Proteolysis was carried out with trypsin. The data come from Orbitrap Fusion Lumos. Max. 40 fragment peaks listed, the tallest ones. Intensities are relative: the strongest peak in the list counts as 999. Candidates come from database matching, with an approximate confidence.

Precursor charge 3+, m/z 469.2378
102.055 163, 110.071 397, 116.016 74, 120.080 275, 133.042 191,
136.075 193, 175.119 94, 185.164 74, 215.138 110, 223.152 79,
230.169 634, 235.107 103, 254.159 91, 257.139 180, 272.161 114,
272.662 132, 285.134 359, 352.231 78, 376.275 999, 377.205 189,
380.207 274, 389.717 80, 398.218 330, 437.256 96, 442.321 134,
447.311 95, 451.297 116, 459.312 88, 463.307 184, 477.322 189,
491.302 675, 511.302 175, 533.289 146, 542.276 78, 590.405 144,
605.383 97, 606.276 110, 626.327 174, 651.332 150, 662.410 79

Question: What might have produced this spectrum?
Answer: HFILDEC(+57.02)DK(+229.16) (0.99)

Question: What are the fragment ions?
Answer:
mz,ion
102.055,imm. E
110.071,imm. H
120.080,imm. F
133.042,imm. C(cam)
230.169,tag ion
257.139,a2
285.134,b2
376.275,y1
380.207,b3-H2O
398.218,b3
491.302,y2
511.302,b4
626.327,b5
651.332,y3

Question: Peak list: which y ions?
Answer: y1, y2 and y3.

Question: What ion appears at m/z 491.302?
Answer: m/z 491.302 is due to y2, that is, the last 2 residues (DK), charge 1+.

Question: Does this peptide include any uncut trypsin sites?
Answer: Missed sites: 0.